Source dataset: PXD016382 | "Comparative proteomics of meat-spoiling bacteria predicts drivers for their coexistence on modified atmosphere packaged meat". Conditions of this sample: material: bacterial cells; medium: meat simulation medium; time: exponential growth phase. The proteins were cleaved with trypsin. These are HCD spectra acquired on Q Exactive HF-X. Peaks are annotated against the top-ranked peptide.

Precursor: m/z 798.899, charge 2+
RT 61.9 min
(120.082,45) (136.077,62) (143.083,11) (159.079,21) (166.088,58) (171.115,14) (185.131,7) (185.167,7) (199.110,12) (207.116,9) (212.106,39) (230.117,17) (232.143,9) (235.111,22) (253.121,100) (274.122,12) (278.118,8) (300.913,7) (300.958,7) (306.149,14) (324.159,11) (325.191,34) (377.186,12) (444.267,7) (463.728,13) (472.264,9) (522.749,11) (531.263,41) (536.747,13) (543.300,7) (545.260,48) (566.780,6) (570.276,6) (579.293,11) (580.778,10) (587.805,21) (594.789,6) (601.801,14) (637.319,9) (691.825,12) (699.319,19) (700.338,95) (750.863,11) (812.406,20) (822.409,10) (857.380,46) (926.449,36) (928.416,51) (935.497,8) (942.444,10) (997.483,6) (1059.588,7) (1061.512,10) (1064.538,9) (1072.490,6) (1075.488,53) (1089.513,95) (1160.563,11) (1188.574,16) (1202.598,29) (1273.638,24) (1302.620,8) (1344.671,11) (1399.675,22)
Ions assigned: [(253.121, "y2"), (1089.513, "b9"), (136.077, "immonium Y"), (166.088, "y1"), (545.260, "b9²⁺"), (120.082, "immonium F"), (212.106, "int(AAS-H2O)"), (926.449, "b8"), (1202.598, "b10"), (1273.638, "b11"), (235.111, "y2-H2O"), (159.079, "int(AS)"), (812.406, "b7"), (699.319, "b6"), (230.117, "int(AAS)"), (601.801, "b10²⁺"), (171.115, "int(GL)"), (306.149, "y3-H2O"), (536.747, "b9-NH3²⁺"), (463.728, "b8²⁺"), (377.186, "y4-H2O"), (143.083, "int(AA)"), (1344.671, "b12"), (324.159, "y3"), (1061.512, "a9"), (637.319, "b11²⁺"), (278.118, "int(NY)"), (185.131, "int(IA)"), (1072.490, "b9-NH3"), (570.276, "b5")]
Rank 1: FGLDHEINYIAASF, high
Theoretical neutral mass: 1595.7620 Da | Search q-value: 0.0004 | Protein match: Pyruvate kinase (pyk, A0AB35G0F5) | Organism: Leuconostoc gelidum